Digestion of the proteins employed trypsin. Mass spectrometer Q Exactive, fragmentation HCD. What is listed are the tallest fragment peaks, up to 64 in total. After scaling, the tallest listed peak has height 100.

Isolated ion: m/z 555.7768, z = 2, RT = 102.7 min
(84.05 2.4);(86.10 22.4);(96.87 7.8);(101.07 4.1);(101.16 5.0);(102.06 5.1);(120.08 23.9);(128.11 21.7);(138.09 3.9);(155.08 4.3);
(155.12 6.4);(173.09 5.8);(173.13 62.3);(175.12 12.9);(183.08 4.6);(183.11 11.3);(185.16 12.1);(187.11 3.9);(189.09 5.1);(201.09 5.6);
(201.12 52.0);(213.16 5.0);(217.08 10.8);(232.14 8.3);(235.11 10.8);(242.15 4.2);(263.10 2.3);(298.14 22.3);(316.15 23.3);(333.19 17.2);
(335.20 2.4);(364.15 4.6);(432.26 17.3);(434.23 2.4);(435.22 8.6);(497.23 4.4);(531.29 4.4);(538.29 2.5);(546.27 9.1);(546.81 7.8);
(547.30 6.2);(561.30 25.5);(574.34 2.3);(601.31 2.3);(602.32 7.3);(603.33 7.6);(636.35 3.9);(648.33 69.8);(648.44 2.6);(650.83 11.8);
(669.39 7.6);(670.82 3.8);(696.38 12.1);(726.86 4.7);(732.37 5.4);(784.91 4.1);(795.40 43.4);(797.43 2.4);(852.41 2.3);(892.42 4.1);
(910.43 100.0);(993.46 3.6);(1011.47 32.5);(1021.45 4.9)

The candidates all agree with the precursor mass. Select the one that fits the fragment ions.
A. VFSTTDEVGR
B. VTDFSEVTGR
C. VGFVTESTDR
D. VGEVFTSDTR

It is B, VTDFSEVTGR.

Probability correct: 99%
Interpreted peaks:
84.05,imm E-H2O
102.06,imm E
120.08,imm F
173.13,a2
175.12,y1
183.11,b2-H2O
189.09,internal TD-CO
201.12,b2
217.08,internal TD
232.14,y2
235.11,internal FS
263.10,internal DF
298.14,b3-H2O
316.15,b3
333.19,y3
364.15,internal TDF
432.26,y4
497.23,y9-H2O²⁺
561.30,y5
648.33,y6
795.40,y7
892.42,y8-H2O
910.43,y8
993.46,y9-H2O
1011.47,y9